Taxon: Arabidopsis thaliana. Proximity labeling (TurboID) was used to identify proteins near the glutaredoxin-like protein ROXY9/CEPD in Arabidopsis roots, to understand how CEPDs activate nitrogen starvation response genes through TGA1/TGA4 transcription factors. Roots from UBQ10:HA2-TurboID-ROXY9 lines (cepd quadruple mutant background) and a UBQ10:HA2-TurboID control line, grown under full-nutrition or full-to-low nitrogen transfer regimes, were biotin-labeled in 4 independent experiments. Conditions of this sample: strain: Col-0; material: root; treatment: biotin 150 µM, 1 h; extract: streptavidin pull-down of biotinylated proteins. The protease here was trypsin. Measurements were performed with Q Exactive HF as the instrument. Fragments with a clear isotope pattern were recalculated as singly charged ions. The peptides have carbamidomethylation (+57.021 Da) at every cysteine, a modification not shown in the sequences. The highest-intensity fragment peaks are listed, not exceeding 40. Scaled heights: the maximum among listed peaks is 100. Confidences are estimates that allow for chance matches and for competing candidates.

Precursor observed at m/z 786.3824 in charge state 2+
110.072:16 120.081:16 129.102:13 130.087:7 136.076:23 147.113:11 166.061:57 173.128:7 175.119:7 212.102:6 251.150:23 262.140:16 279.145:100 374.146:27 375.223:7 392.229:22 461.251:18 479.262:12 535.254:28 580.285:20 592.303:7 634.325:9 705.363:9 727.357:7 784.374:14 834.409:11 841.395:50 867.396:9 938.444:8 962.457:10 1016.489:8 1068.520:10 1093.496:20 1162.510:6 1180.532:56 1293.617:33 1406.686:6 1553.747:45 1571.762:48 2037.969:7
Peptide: (+27.99)-HLLSMQEAVCIDK
Reliability: fairly high
Molecular formula: C66H110N18O22S2; Mass error: +1.2 ppm; Share of listed intensity explained: 69%; Bonds covered: 12 of 12; Precursor neutral mass: 1570.750 Da
What each peak is: 110.072 Imm-H, 129.102 y1-H2O, 130.087 y1-NH3, 147.113 y1, 166.061 b1, 251.150 a2, 262.140 y2, 279.145 b2, 375.223 y3, 392.229 b3, 461.251 b4-H2O, 479.262 b4, 535.254 y4, 634.325 y5, 705.363 y6, 834.409 y7, 867.396 b7, 938.444 b8, 962.457 y8, 1093.496 y9, 1162.510 y10-H2O, 1180.532 y10, 1293.617 y11, 1406.686 y12, 1571.762 p